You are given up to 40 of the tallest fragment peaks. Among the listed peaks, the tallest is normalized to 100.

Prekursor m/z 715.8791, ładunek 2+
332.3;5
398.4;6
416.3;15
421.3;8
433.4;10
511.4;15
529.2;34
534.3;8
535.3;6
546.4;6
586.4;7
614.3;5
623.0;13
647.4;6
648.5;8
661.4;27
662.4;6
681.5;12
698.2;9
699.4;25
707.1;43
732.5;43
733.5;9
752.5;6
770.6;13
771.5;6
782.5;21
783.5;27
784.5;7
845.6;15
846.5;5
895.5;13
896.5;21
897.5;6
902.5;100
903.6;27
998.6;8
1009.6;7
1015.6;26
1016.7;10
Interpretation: ADTGAIGLADINATK
Probability: 99%
PTMs: none; Theoretical neutral mass: 1429.7413 Da; Matched intensity: 74%; Bond coverage: 8 of 14; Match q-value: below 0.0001; Neutral mass: 1429.744 Da
Peak identities: y(4) = 433.4, y(5) +I = 546.4, y(6) +D = 661.4, y(7) +A = 732.5, y(8) +L = 845.6, y(9) +G = 902.5, y(10) +I = 1015.6, y(13)^2 +TGA = 623.0, b(5) = 416.3, b(6) +I = 529.2, b(7) +G = 586.4, b(8) +L = 699.4, b(9) +A = 770.6, b(5)-H2O = 398.4, b(6)-H2O = 511.4, b(8)-H2O = 681.5, b(9)-H2O = 752.5, parent-H2O^2 = 707.1, y(6) M+1 = 662.4, y(7) M+1 = 733.5, b(9) M+1 = 771.5, y(8) M+1 = 846.5, y(9) M+1 = 903.6, y(10) M+1 = 1016.7

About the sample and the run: Species in the dataset: Bathymodiolus thermophilus and Bathymodiolus azoricus. Conditions of this sample: material: gill tissue. The peptides result from digestion with trypsin. Fragments were measured at unit resolution, so match them within 0.5 m/z.